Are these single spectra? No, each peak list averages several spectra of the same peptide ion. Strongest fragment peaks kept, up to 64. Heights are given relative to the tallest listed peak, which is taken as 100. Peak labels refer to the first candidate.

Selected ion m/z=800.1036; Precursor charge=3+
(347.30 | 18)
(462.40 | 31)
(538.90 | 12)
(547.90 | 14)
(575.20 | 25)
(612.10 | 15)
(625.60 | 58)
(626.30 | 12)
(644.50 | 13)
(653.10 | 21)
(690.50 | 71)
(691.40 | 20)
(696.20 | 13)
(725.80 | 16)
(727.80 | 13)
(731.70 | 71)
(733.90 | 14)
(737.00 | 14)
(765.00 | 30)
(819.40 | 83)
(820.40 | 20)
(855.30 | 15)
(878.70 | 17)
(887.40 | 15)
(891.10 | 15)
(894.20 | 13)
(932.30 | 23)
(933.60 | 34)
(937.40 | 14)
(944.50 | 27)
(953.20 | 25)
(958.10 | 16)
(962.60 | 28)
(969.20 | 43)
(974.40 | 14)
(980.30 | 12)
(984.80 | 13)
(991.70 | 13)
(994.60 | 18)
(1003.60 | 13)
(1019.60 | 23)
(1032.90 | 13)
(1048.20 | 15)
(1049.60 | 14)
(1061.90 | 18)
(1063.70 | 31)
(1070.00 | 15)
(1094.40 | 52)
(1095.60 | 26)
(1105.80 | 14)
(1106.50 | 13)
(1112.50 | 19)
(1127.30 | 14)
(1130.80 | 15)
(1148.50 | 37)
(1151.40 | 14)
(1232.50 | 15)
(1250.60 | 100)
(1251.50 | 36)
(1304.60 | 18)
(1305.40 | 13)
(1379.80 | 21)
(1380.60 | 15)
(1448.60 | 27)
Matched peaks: 347.30 y3+ +SLK, 462.40 y4+ +D, 575.20 y5+ +I, 819.40 y7+ +ED, 932.30 y8+ +L, 1019.60 y9+ +S, 1148.50 y10+ +E, 1304.60 y12+ +GV, 653.10 y12++, 887.40 y16++, 944.50 y17++ +L, 1105.80 y20++ +PLL, 1094.40 b10+, 1250.60 b12+ +GV, 626.30 b12++, 1379.80 b13+ +E, 733.90 b14++ +S, 855.30 b16++ +LE, 969.20 b18++ +DI, 1070.00 b20++ +DS, 690.50 y6+ or b13++, 820.40 y7+ isotope, 1095.60 b10+ isotope, 1251.50 b12+ isotope, 1305.40 y12+ isotope
Plausible peptides:
1) TSPLLLQDLLGVESLEDIDSLK, probability 99%
Modified residues: none
Theoretical neutral mass: 2397.2890 Da
Intensity explained: 51%
Residues the ladder does not order: T1-S2, P3-L5, Q7-L10, G11-V12, L21-K22

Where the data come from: Organism of origin: Schizosaccharomyces pombe. The method of fragmentation was CID. Expect fragment mass errors of up to 0.5 m/z.